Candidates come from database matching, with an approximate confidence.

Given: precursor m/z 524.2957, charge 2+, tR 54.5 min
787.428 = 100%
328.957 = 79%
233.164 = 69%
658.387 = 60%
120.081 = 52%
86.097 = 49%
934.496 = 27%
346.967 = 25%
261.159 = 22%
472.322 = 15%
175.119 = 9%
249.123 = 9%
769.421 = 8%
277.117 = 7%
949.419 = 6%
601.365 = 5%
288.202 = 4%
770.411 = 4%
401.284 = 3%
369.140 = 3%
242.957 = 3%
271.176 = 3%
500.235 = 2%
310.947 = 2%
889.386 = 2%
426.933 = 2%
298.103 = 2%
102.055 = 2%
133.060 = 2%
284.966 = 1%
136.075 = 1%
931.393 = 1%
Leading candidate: LFEGEALIR
Certainty: firm
Other contenders: none in contention
Chemical formula: C48H78N12O14
Calculated monoisotopic mass: 1046.5760 Da
Mass error: +0.8 ppm
Intensity explained: 77%
Residues the ladder does not order: none
What each peak is: 86.097 imm(L/I); 102.055 imm(E); 120.081 imm(F); 175.119 y1+; 233.164 a2+; 249.123 int. FE-CO; 261.159 b2+; 271.176 y2-NH3+; 277.117 int. FE; 288.202 y2+; 401.284 y3+; 472.322 y4+; 601.365 y5+; 658.387 y6+; 769.421 y7-H2O+; 787.428 y7+; 934.496 y8+

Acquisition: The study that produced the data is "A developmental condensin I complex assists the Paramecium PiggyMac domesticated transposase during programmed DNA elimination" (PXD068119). This sample is of Paramecium tetraurelia origin. The study asks how the Paramecium PiggyMac (Pgm) domesticated transposase and its PgmL partners are targeted during programmed DNA elimination. Proximity labelling proteomes of Pgm and PgmL4a revealed condensin I subunits, and immunoprecipitations of a developmental condensin tested its physical links to the cleavage machinery. Protease for the digest: trypsin. Instrument | timsTOF Pro 2.